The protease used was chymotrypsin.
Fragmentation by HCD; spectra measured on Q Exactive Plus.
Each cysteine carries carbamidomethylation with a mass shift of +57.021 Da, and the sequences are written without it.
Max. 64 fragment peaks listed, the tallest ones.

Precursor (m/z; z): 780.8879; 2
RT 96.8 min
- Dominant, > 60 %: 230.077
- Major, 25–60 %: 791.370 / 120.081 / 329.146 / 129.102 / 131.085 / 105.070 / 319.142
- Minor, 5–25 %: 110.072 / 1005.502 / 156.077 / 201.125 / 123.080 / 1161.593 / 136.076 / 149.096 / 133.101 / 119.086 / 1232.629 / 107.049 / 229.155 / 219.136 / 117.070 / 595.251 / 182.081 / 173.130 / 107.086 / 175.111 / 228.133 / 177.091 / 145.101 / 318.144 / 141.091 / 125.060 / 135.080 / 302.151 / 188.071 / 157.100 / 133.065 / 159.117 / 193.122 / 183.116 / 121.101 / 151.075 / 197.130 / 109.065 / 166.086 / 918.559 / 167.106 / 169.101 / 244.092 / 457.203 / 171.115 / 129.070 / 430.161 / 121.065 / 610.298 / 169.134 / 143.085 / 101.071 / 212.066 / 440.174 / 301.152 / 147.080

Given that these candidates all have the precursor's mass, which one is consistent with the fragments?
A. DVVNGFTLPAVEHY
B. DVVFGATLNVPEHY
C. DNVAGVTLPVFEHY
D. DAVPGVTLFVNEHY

Option C: DNVAGVTLPVFEHY. Ion matches (b and y): 2 for A, 2 for B, 10 for C and 2 for D.

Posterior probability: 99%
Identified fragments: 110.072 is imm. H; 120.081 is imm. F; 136.076 is imm. Y; 182.081 is y1; 212.066 is b2-18; 228.133 is internal VAG; 230.077 is b2; 301.152 is a3; 319.142 is y2; 329.146 is b3; 440.174 is b5-17; 457.203 is b5; 595.251 is y4; 610.298 is internal PVFEH; 791.370 is y6; 1005.502 is y8; 1161.593 is y10; 1232.629 is y11